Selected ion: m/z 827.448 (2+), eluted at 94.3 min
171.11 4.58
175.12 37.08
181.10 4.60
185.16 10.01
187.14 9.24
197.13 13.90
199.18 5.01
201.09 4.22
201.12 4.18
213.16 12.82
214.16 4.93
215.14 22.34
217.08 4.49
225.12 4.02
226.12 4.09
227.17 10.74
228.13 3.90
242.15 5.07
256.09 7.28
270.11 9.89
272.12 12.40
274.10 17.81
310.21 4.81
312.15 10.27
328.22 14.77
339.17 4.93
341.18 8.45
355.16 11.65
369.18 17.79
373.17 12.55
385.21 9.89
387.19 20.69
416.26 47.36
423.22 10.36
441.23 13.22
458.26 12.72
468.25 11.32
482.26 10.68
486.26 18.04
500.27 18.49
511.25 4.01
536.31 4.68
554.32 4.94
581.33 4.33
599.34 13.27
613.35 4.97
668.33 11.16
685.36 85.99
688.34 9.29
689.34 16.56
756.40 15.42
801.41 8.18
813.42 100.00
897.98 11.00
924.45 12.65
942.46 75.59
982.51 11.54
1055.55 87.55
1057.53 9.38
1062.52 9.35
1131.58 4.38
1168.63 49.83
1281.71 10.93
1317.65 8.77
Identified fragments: y1 at 175.12, y3 at 416.26, y6 at 685.36, y7 at 756.40, y8 at 813.42, y9 at 942.46, y10 at 1055.55, y11 at 1168.63, y12 at 1281.71, b3 at 272.12, b4 at 373.17, b5 at 486.26, b6 at 599.34, y6-NH3 at 668.33, y9-H2O at 924.45, b4-H2O at 355.16, b5-H2O at 468.25, b6-H2O at 581.33, a5 at 458.26, int TL-CO at 187.14, int TL-H2O at 197.13, int LL-CO at 199.18, int IQ-CO at 214.16, int TL at 215.14, int DT at 217.08, int GAP at 226.12, int LL at 227.17, int IQ at 242.15, int GDT-H2O at 256.09, int PGD at 270.11, int GDT at 274.10, int TLL-H2O at 310.21, int TLL at 328.22, int GDTL at 387.19, int PGDIQ at 511.25
Proposed sequence: VGDTLLLEGAPGDIQR [90%]
PTMs: none | Chemical formula: C71H120N20O25 | Monoisotopic mass: 1652.8733 Da | Matched intensity: 76% | Cleavages seen: 10 of 15 | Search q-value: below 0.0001 | Protein match: TrkA domain protein (SPO2952, Q5LP96) | Location: 362-377 | Observed mass: 1652.881 Da

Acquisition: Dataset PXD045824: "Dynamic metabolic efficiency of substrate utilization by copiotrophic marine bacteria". The study's record names Alteromonas macleodii and Ruegeria pomeroyi DSS-3. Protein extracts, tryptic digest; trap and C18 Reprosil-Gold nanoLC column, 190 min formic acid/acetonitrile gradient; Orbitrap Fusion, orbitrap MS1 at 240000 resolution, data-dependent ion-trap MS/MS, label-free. Experimental condition: strain: DSS-3; material: cells; medium: acetate. The protease used was trypsin. The measurements were made on Orbitrap Fusion.